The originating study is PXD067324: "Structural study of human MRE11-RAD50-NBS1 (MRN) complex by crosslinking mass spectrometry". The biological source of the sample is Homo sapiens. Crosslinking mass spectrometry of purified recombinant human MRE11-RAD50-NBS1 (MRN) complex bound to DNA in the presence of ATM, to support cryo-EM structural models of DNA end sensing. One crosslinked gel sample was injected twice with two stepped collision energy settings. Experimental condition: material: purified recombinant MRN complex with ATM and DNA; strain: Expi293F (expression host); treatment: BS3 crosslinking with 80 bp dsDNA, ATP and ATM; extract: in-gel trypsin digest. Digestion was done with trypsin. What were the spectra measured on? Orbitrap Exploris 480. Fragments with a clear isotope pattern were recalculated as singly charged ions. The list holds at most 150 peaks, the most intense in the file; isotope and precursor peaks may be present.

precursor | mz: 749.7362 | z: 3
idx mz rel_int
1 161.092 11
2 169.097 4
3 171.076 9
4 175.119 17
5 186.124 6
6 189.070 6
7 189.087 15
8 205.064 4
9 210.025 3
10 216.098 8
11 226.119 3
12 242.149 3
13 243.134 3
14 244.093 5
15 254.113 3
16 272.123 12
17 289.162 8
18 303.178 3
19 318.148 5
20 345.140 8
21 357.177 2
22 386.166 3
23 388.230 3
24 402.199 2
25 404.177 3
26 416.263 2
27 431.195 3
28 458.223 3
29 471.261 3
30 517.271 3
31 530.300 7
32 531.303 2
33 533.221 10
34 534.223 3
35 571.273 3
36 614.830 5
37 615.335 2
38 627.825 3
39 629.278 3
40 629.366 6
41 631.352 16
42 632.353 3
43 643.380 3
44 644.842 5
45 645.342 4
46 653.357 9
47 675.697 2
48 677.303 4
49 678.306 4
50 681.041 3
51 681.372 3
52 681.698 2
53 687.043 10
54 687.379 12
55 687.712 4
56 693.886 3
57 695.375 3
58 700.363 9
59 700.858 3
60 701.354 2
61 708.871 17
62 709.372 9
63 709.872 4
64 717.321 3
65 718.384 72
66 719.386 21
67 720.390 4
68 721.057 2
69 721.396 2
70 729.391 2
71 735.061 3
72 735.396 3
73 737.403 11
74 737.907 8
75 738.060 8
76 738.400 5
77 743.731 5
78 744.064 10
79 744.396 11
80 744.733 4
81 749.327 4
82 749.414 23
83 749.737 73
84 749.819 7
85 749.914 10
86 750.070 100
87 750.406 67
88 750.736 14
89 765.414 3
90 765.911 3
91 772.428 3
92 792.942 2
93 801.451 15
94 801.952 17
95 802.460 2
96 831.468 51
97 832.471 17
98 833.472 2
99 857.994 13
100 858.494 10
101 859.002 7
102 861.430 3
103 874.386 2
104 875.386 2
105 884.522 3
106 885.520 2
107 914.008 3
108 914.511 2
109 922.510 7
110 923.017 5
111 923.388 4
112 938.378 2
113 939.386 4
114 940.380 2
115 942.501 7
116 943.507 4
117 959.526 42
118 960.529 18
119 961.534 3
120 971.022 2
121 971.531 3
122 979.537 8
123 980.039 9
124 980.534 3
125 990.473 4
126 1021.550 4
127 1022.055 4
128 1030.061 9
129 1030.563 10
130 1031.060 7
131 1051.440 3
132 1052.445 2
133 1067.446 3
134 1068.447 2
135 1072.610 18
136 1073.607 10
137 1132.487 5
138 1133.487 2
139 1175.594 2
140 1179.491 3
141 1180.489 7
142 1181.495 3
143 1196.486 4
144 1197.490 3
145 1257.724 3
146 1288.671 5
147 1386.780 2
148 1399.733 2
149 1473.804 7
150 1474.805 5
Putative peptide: STTNELKSEK(cam)LQISTNLQR
Reliability: 90%
Modified residues: carbamidomethylation on K10
Calculated monoisotopic mass: 2246.1866 Da
Bonds covered: 17 of 18
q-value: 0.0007
Organism: Homo sapiens
Neutral mass: 2246.187 Da
Fragment ions: 750.070 is precursor^3+ isotope; 749.737 is precursor^3+; 718.384 is y6; 750.406 is precursor^3+ 2nd isotope; 831.468 is y7; 959.526 is y8; 719.386 is y6 isotope; 960.529 is y8 isotope; 1072.610 is y9; 175.119 is y1; 708.871 is b12^2+; 832.471 is y7 isotope; 801.952 is y13^2+ isotope; 631.352 is y5; 189.087 is b2; 801.451 is y13^2+; 750.736 is precursor^3+ 3rd isotope; 857.994 is y14^2+; 687.379 is y17^3+ isotope; 272.123 is b3-18; 161.092 is a2; 744.396 is precursor-17^3+ isotope; 737.403 is y12^2+; 687.043 is y17^3+; 1030.563 is y17^2+ isotope; 858.494 is y14^2+ isotope; 533.221 is b5; 1073.607 is y9 isotope; 744.064 is precursor-17^3+; 709.372 is b12^2+ isotope; 171.076 is b2-18; 980.039 is y16^2+ isotope; 1030.061 is y17^2+; 653.357 is y16^3+; 216.098 is int TN; 979.537 is y16^2+; 737.907 is y12^2+ isotope; 345.140 is int TNE; 530.300 is y4; 922.510 is y15^2+; 1473.804 is y12; 859.002 is y14^2+ 2nd isotope; 1031.060 is y17^2+ 2nd isotope; 942.501 is y8-17; 629.366 is y10^2+; 743.731 is precursor-18^3+; 644.842 is b11^2+; 1474.805 is y12 isotope; 923.017 is y15^2+ isotope; 244.093 is int NE; 1288.671 is b11; 687.712 is y17^3+ 2nd isotope; 645.342 is b11^2+ isotope; 1022.055 is y17-17^2+ isotope; 720.390 is y6 2nd isotope; 943.507 is y8-17 isotope; 744.733 is precursor-17^3+ 2nd isotope; 709.872 is b12^2+ 2nd isotope; 990.473 is b9; 1021.550 is y17-17^2+; 242.149 is int LQ; 980.534 is y16^2+ 2nd isotope; 303.178 is y2; 386.166 is b4-18; 961.534 is y8 2nd isotope; 861.430 is b8; 765.911 is b13^2+ isotope; 971.531 is y16-17^2+ isotope; 1257.724 is y10; 458.223 is int TNEL; 404.177 is b4; 765.414 is b13^2+; 914.008 is y15-17^2+; 693.886 is y11^2+; 632.353 is y5 isotope; 471.261 is y8-18^2+; 629.278 is b6-17; 534.223 is b5 isotope; 243.134 is int EL; 833.472 is y7 2nd isotope; 416.263 is y3; 1175.594 is b10; 802.460 is y13^2+ 2nd isotope; 792.942 is y13-17^2+; 914.511 is y15-17^2+ isotope; 402.199 is int SEK(cam); 721.396 is y6 3rd isotope; 971.022 is y16-17^2+; 531.303 is y4 isotope; 357.177 is int NEL; 1386.780 is y11